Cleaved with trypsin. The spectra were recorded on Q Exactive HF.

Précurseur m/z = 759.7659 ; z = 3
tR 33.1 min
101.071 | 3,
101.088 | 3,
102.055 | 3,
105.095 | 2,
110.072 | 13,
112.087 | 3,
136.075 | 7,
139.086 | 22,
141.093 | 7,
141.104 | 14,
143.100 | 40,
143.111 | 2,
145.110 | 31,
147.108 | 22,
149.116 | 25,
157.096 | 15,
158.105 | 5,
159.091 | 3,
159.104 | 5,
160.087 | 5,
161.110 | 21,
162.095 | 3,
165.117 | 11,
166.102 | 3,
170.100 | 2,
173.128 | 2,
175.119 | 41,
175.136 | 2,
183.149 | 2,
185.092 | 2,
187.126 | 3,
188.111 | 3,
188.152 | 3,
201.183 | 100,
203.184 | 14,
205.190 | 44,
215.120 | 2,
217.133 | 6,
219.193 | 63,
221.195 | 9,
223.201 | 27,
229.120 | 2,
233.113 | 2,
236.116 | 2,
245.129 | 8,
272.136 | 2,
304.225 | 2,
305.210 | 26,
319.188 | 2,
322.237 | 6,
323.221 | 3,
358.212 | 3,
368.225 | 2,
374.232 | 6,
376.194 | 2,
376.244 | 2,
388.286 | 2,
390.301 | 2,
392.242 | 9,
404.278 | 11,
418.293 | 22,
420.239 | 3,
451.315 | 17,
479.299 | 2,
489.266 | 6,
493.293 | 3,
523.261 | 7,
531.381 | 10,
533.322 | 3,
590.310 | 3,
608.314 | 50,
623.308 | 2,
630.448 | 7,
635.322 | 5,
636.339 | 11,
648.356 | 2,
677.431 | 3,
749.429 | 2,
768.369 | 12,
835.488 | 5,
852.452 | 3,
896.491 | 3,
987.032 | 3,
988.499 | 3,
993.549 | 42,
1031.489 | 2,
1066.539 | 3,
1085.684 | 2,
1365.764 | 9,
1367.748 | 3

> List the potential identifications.
(+304.21)-STDPFK(+304.21)PFIIFSNR
How sure: 99%

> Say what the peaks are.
{"imm R-NH3": 112.087, "y1": 175.119, "y2-NH3": 272.136, "intact tag": 305.210, "y3": 376.194, "b1": 392.242, "b2": 493.293, "y4": 523.261, "b3-H2O": 590.310, "b3": 608.314, "y5": 636.339, "y6": 749.429, "y11^2": 835.488, "b5": 852.452, "y7": 896.491, "y8": 993.549}

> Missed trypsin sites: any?
None present.

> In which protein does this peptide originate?
Low density lipoprotein receptor-related protein 1Aa (A0A3Q1GW65), residues 1253 to 1266; it is shared, with other genes numbering 1.

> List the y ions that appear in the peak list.
y1, y3, y4, y5, y6, y7, y8 and y11.

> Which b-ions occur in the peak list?
b1, b2, b3 and b5.